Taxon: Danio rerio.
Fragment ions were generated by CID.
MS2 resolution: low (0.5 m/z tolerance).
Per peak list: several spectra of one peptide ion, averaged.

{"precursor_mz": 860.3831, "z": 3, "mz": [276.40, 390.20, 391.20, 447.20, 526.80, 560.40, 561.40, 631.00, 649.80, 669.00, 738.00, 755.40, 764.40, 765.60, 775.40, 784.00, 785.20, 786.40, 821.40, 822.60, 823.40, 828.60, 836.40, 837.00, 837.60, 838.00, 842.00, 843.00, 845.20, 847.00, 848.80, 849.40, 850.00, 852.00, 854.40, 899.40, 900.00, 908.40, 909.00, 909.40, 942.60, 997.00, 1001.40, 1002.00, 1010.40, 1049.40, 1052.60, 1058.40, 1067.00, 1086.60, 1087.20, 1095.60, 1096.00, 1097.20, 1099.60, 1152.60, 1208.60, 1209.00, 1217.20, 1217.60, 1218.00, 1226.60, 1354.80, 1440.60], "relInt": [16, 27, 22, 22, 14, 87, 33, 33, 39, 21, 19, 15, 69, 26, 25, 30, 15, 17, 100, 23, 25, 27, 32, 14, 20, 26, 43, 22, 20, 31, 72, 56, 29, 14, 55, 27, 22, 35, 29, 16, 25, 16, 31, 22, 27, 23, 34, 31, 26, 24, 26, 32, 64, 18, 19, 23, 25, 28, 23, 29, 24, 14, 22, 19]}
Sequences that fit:
1. VSSAGM(+15.99)GSGAGGSFLASSGSSGGM(+15.99)LGNEK | 0.90
Explained intensity: 44%; Bonds covered: 10 of 28
Interpreted peaks:
- 821.40: y8 or b10
- 560.40: y5
- 764.40: y7
- 854.40: precursor-H2O 3+
- 908.40: y9 or b22 2+
- 1052.60: y11
- 561.40: y5 M+1
- 836.40: b20 2+
- 1095.60: b26 2+
- 1001.40: b24-H2O 2+
- 784.00: b19-H2O 2+
- 899.40: b22-H2O 2+
- 1010.40: b24 2+
- 390.20: y3
- 1067.00: b25 2+
- 765.60: y7 M+1
- 1086.60: b26-H2O 2+
- 1217.20: b28 2+
- 1152.60: b27 2+
- 447.20: y4
- 1440.60: b17
- 755.40: b18-H2O 2+
- 526.80: y11 2+
- 1226.60: y13